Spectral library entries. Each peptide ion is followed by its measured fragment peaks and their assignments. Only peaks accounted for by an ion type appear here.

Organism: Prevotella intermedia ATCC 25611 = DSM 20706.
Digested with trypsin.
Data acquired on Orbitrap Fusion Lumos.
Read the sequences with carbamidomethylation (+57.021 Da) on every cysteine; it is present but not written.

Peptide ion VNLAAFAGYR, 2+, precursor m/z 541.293
86.097	52	immonium L/I
175.120	10	y1
186.125	9	a2
197.093	13	b2-NH3
214.120	86	b2
299.174	7	NLA internal
327.205	23	b3
395.207	13	y3
466.244	13	y4
613.314	36	y5
684.352	87	y6
755.389	100	y7
868.473	48	y8
982.519	11	y9
ID confidence: 0.99